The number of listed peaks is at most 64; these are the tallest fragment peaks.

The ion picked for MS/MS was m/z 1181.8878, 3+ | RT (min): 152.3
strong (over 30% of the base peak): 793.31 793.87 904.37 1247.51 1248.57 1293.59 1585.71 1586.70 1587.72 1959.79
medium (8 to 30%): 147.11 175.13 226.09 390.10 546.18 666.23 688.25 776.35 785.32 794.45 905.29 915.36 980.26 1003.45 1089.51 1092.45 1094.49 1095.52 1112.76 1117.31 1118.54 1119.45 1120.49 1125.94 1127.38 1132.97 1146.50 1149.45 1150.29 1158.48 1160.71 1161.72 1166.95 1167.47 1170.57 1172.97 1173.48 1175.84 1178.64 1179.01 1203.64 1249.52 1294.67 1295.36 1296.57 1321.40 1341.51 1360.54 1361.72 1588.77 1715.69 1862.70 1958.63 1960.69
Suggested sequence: DIAEPHIPC[Carbamidomethyl]LM[Oxidation]PEYFEPQIEDVSEAALEER (fairly confident)
Modifications: carbamidomethylation on C9 and oxidation on M11 | Precursor mass error: +5.5 ppm | Share of listed intensity explained: 54% | Cleavages seen: 13 of 29 | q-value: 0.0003 | Source protein: Small ribosomal subunit protein mS39 (Ptcd3, Q14C51) | Organism: Mus musculus | Observed mass: 3542.642 Da | Residues whose order the peaks leave open: D1-I7, P8-L10, P12-F15, P17-Q18, S23-E24, L27-E29
What each peak is: y(1) (175.13), y(4) (546.18), y(6) (688.25), b(7) (776.35), y(14)++ (793.87), y(8) (904.37), y(8) isotope (905.29), b(15)++ (915.36), b(16)++ (980.26), y(9) (1003.45), b(18)++ (1092.45), y(10) (1118.54), y(10) isotope (1119.45), y(19)++ (1125.94), b(10) (1146.50), b(19)++ (1149.45), prec-H2O+++ (1175.84), y(11) (1247.51), y(11) isotope (1248.57), b(11) (1293.59), b(11) isotope (1294.67), y(12) (1360.54), y(12) isotope (1361.72), y(14) (1585.71), y(14) isotope (1586.70), b(16) (1958.63)

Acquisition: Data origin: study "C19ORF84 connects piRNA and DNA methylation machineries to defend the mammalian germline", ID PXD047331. The biological material was derived from Mus musculus. Proteins were proteolysed with trypsin. The peptide ions were fragmented by HCD; the mass spectrometer was Orbitrap Fusion Lumos. The fragment scans are low resolution (about ±0.5 m/z).